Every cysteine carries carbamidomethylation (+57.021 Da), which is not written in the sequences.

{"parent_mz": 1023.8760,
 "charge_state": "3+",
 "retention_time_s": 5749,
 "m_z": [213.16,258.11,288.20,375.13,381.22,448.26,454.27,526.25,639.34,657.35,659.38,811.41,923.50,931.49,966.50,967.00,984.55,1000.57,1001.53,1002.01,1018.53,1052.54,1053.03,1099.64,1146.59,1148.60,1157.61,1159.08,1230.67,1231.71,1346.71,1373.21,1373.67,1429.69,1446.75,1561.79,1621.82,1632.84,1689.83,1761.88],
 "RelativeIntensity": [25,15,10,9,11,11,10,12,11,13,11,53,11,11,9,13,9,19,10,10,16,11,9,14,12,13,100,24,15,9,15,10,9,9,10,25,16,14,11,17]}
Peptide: VLLDDTVPLTAAVEASQSLQSHTEYIIR (0.99)
Modifications: none | Monoisotopic mass: 3068.6030 Da | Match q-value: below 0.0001 | Protein: PX domain-containing protein kinase-like protein (Pxk, Q8BX57) | Protein's organism: Mus musculus | Neutral mass: 3068.606 Da
Peaks accounted for:
  213.16 b2
  288.20 y2
  454.27 internal PLTAA
  639.34 b6-H2O
  657.35 b6
  931.49 y7
  966.50 y17++
  967.00 y17++ isotope
  1002.01 y18++
  1018.53 y8
  1052.54 y19++
  1146.59 y9
  1148.60 y21-H2O++
  1157.61 y21++
  1346.71 y11
  1561.79 y13
  1632.84 y14
  1761.88 y15
Likely co-fragmented peptide: ADAVQDSEMVELVELEIR [z=2] - b3 258.11, y8 1000.57, y9 1099.64, y10 1230.67, y12 1446.75, y14 1689.83

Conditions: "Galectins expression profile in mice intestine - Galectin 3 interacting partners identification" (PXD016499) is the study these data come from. Sample source (organism): Mus musculus. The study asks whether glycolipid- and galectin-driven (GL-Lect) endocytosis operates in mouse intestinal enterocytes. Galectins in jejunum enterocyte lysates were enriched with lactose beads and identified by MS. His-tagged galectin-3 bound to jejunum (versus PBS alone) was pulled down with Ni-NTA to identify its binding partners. The sample: strain: C57BL/6; material: jejunum enterocytes. The peptides result from digestion with trypsin. Fragmentation by HCD.